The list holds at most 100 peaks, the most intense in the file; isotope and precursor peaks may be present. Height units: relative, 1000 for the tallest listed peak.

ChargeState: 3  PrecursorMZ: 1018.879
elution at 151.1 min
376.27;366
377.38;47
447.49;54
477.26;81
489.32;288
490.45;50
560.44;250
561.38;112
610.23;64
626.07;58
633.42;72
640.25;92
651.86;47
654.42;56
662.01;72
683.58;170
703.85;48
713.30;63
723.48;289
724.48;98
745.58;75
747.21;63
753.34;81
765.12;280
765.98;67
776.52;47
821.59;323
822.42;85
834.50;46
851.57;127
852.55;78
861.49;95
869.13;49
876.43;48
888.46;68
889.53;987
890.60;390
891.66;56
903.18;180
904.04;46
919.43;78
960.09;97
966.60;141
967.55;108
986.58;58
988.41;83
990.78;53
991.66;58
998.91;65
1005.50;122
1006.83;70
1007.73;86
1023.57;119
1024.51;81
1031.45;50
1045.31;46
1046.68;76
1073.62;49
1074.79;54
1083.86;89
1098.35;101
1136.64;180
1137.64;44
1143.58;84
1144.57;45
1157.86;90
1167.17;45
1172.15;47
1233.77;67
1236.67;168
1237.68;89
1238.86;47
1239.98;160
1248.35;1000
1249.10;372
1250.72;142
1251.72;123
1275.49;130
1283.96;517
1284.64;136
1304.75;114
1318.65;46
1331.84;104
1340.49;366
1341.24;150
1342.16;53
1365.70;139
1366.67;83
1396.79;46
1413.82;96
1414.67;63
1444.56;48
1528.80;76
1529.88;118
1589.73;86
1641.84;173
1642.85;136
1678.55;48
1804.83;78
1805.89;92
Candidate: (tmt)-IVGYNLPSYEYLYNLGDQYALK(tmt) [very high, 99%]
PTMs: a TMT 6/10/11-plex tag on the N-terminus and a TMT 6/10/11-plex tag on K22
Theoretical neutral mass: 3053.6156 Da
Backbone bonds with an ion: 17 of 21
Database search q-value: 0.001
Protein match: Dolichyl-diphosphooligosaccharide--protein glycosyltransferase subunit 1 (RPN1, P04843)
Protein positions: 331-352
Order taken from the database: I1-N5
Ions assigned: y1+ (376.27) | y2+ (489.32) | y3+ (560.44) | y4+ (723.48) | y5+ (851.57) | y6+ (966.60) | y7+ (1023.57) | y8+ (1136.64) | y9+ (1250.72) | y10+ (1413.82) | y14++ (991.66) | y16++ (1083.86) | b5+ (776.52) | b6+ (889.53) | b7+ (986.58) | b8+ (1073.62) | b9+ (1236.67) | b10+ (1365.70) | b10++ (683.58) | b11+ (1528.80) | b11++ (765.12) | b12+ (1641.84) | b12++ (821.59) | b13+ (1804.83) | b13++ (903.18) | b14++ (960.09) | b19++ (1248.35) | b20++ (1283.96) | b21++ (1340.49) | y5-NH3+ (834.50) | y7-H2O+ (1005.50) | y10-NH3+ (1396.79) | b15-H2O++ (1007.73) | b18-H2O++ (1157.86) | a6+ (861.49) | y1+ M+1 (377.38) | y2+ M+1 (490.45) | y3+ M+1 (561.38) | y4+ M+1 (724.48) | y5+ M+1 (852.55) | b6+ M+1 (890.60) | y6+ M+1 (967.55) | y7+ M+1 (1024.51) | y8+ M+1 (1137.64) | b9+ M+1 (1237.68) | y9+ M+1 (1251.72) | b10+ M+1 (1366.67) | y10+ M+1 (1414.67) | b12+ M+1 (1642.85) | b13+ M+1 (1805.89)

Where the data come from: The biological material was derived from Homo sapiens. The sample: fraction: 2. The peptides result from digestion with trypsin. Peptides were fragmented with CID and the spectra were recorded on Orbitrap Fusion Lumos. Fragment tolerance: 0.5 m/z.